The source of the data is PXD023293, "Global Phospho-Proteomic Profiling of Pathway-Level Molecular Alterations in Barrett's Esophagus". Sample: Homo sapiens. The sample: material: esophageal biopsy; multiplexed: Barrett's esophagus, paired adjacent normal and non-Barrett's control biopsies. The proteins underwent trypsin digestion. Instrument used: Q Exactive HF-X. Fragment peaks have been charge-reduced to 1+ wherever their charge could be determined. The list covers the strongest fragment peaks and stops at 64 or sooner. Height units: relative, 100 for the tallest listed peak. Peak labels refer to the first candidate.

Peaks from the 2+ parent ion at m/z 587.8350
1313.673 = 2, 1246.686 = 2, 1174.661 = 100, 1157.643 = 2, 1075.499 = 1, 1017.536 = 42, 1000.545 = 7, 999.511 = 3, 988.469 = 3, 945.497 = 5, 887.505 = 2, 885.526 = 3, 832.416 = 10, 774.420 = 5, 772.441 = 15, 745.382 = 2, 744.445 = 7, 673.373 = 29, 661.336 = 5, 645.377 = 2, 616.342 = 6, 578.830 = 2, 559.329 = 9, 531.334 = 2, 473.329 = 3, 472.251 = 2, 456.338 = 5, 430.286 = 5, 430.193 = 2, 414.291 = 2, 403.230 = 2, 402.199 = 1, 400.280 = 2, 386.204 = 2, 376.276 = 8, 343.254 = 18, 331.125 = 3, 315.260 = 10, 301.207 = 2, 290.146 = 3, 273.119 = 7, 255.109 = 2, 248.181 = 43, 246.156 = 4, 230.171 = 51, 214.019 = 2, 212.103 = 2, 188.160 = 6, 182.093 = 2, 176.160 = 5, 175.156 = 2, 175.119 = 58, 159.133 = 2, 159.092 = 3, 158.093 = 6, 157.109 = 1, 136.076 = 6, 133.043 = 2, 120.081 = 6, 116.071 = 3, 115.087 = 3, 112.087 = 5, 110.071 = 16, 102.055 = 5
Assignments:
| m/z | ion |
|---|---|
| 175.119 | y1 +R |
| 290.146 | y2 +D |
| 403.230 | y3 +I |
| 616.342 | y5 +NV |
| 745.382 | y6 +E |
| 832.416 | y7 +S |
| 343.254 | b1 +(tmt)-L |
| 430.286 | b2 +S |
| 559.329 | b3 +E |
| 673.373 | b4 +N |
| 772.441 | b5 +V |
| 885.526 | b6 +I |
| 1000.545 | b7 +D |
| 157.109 | y1-H2O |
| 158.093 | y1-NH3 |
| 273.119 | y2-NH3 |
| 386.204 | y3-NH3 |
| 315.260 | a1 |
| 531.334 | a3 |
| 645.377 | a4 |
| 744.445 | a5 |
| 578.830 | p-H2O++ |
| 1174.661 | p |
| 331.125 | int(SEN) |
| 430.193 | int(SENV) |
| 102.055 | imm. E |
| 112.087 | imm. R-NH3 |
| 230.171 | intact tag |
Match: (tmt)-LSENVIDR, secure, 99%
Mods: a TMT 6/10/11-plex tag on the N-terminus; Calculated mass: 1173.6556 Da; Precursor mass error: -0.2 ppm; Explained intensity: 65%; Bond coverage: 7 of 7; From protein: MICOS complex subunit MIC19 (CHCHD3, Q9NX63); Location: 28-35; Taxon: Homo sapiens; Order taken from the database: none